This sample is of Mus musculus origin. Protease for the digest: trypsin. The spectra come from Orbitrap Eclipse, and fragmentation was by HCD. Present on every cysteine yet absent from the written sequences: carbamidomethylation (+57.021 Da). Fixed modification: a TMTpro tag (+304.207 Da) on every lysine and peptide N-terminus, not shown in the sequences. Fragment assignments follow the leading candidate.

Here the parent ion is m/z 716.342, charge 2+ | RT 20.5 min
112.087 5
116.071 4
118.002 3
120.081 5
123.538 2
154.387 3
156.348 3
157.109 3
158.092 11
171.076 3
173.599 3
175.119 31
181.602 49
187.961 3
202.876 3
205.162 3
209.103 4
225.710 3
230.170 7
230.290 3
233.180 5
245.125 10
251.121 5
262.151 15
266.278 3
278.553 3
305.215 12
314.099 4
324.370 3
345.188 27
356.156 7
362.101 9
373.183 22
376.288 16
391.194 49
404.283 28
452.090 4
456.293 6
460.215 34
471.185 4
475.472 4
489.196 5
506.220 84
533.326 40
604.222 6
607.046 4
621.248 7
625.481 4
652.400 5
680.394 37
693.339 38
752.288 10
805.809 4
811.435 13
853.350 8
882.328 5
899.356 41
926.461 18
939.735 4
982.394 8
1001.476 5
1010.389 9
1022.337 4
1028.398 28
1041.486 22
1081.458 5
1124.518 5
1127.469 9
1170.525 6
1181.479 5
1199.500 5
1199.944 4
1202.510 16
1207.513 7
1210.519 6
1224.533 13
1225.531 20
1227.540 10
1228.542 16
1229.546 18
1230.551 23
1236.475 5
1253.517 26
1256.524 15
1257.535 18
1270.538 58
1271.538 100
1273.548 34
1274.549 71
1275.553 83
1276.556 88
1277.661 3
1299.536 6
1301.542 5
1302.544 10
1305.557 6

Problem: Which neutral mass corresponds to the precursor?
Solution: In daltons, 1430.669, from (m/z − 1.00728) × 2.

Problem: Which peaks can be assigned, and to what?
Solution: 112.087 = Imm-R-NH3 | 120.081 = Imm-F | 157.109 = y1-H2O | 158.092 = y1-NH3 | 175.119 = y1 | 245.125 = y2-NH3 | 262.151 = y2 | 305.215 = intact tag | 362.101 = int MDD | 373.183 = y3-H2O | 376.288 = a1 | 391.194 = y3 | 404.283 = b1 | 489.196 = y4-NH3 | 506.220 = y4 | 533.326 = b2 | 604.222 = y5-NH3 | 621.248 = y5 | 652.400 = a3 | 680.394 = b3 | 752.288 = y6 | 811.435 = b4 | 882.328 = y7-NH3 | 899.356 = y7 | 926.461 = b5 | 1010.389 = y8-H2O | 1028.398 = y8 | 1041.486 = b6 | 1170.525 = b7

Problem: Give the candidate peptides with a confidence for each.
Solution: VEFMDDT[Formyl]SR, strong, 90%

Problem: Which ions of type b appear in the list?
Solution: b1, b2, b3, b4, b5, b6 and b7.

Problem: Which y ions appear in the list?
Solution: y1, y2, y3, y4, y5, y6, y7 and y8.

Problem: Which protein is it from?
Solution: Small ribosomal subunit protein eS28 (Rps28, P62858), residues 32 to 40.